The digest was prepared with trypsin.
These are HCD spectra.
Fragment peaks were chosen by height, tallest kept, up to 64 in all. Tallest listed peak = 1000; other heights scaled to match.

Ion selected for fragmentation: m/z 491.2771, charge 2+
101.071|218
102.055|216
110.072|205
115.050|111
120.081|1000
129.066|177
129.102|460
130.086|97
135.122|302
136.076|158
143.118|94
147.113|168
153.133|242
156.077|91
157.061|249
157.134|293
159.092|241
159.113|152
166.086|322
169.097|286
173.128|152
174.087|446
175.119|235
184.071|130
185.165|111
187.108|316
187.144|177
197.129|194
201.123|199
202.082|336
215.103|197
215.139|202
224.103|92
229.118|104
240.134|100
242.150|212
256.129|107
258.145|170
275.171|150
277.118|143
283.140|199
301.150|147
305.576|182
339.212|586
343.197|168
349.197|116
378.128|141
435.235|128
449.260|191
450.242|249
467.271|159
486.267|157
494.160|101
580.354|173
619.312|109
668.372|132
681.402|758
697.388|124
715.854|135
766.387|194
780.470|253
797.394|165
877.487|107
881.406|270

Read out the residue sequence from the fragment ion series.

Precursor (2+) at m/z 491.2771: neutral mass 980.540 Da.

y series from the C-terminal end, starting value H2O + H+ (19.018):
y1 153.133: +134.115 = K(+6.02)
y2 339.212: +186.079 = W
y3 467.271: +128.059 = Q
y4 580.354: +113.083 = L/I
y5 681.402: +101.048 = T
y6 780.470: +99.068 = V
From the final y ion to the full peptide (MH+): 201.08 = possibly N + S (order not shown)

The b series is read from the N-terminus and starts from a proton (1.007):
b2 202.082: +201.075 = possibly N + S (order not shown)
b3 301.150: +99.068 = V

Partial sequence: <gap 201.075>VTLQWK[+6.0201]. Leu and Ile weigh the same, so both are written L.

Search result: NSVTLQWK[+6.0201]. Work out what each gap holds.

NS accounts for the 201.075 gap (calc. 201.075).
Peptide mass: 980.539 Da (calculated).

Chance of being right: 99%
Ion assignments:
101.071,imm. Q
135.122,y1-H2O
153.133,y1
159.092,imm. W
174.087,a2
184.071,b2-H2O
202.082,b2
283.140,b3-H2O
301.150,b3
339.212,y2
343.197,internal-TLQ
449.260,y3-H2O
450.242,y3-NH3
467.271,y3
580.354,y4
681.402,y5
780.470,y6